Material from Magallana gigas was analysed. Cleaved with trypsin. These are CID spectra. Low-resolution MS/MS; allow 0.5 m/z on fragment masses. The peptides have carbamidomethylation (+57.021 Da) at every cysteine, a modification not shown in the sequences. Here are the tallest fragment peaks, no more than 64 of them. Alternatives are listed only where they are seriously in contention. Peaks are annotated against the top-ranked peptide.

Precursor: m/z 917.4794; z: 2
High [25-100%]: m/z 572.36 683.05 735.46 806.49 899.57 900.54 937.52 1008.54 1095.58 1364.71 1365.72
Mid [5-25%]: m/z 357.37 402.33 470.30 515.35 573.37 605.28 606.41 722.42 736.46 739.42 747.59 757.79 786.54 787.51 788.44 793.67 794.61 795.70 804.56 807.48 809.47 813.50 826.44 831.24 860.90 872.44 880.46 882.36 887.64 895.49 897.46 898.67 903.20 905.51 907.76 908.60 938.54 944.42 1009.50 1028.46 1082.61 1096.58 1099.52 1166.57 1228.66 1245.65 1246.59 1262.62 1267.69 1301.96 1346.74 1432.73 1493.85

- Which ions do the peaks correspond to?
  402.33 (y3), 515.35 (y4), 572.36 (y5), 735.46 (y6), 806.49 (y7), 937.52 (y8), 1008.54 (y9), 1095.58 (y10), 1166.57 (y11), 1267.69 (y12), 1364.71 (y13), 683.05 (y13++), 1493.85 (y14), 747.59 (y14++), 804.56 (y15++), 860.90 (y16++), 470.30 (b4), 739.42 (b7), 826.44 (b8), 897.46 (b9), 1028.46 (b10), 1099.52 (b11), 1262.62 (b12), 1432.73 (b14), 1346.74 (y13-H2O), 722.42 (b7-NH3), 809.47 (b8-NH3), 880.46 (b9-NH3), 1082.61 (b11-NH3), 1245.65 (b12-NH3), 908.60 (prec-H2O++), 573.37 (y5 M+1), 736.46 (y6 M+1), 807.48 (y7 M+1), 938.54 (y8 M+1), 1009.50 (y9 M+1), 1096.58 (y10 M+1), 1246.59 (b12-NH3 M+1), 1365.72 (y13 M+1)

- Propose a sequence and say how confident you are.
  ILNEPTASAMAYGLLNR
Conf.: 99%

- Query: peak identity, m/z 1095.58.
  m/z 1095.58: y10, the last 10 residues (SAMAYGLLNR), charge 1+.

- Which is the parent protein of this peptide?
  78 kDa glucose-regulated protein (CGI_10028173, K1S3J4), residues 194 to 210; the same sequence is also encoded elsewhere (other genes: 2).

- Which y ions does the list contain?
  y3, y4, y5, y6, y7, y8, y9, y10, y11, y12, y13, y14, y15 and y16.